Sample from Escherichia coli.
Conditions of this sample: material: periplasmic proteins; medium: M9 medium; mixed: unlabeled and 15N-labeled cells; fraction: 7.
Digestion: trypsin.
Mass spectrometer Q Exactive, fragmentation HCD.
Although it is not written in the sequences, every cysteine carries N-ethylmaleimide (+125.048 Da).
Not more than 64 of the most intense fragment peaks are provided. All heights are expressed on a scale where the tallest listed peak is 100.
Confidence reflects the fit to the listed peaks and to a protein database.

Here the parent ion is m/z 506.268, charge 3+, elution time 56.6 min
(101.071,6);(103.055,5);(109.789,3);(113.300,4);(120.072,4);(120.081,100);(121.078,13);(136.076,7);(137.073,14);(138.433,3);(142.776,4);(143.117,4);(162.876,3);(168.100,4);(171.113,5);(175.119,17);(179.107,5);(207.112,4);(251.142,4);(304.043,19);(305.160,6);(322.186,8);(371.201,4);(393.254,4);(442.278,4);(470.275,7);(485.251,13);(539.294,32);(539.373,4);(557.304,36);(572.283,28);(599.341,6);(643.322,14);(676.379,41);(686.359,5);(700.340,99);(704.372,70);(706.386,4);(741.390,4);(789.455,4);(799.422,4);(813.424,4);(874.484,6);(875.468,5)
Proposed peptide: RDVVSFLGASYFR [confident]
Mods: none
Molecular formula: C70H105N19O19
Matched intensity: 80%
Protein: Glucans biosynthesis protein D (mdoD, Q8X9V1)
Protein positions: 172-184
Precursor neutral mass: 1515.782 Da
Residues the ladder does not order: R1-V3
Fragment assignments: 175.119 -> y1; 322.186 -> y2; 485.251 -> y3; 572.283 -> y4; 643.322 -> y5; 700.340 -> y6; 813.424 -> y7; 371.201 -> b3; 470.275 -> b4; 557.304 -> b5; 704.372 -> b6; 874.484 -> b8; 305.160 -> y2-NH3; 539.294 -> b5-H2O; 686.359 -> b6-H2O; 442.278 -> a4; 676.379 -> a6; 143.117 -> int(LG-CO); 171.113 -> int(LG); 120.081 -> Imm-F; 136.076 -> Imm-Y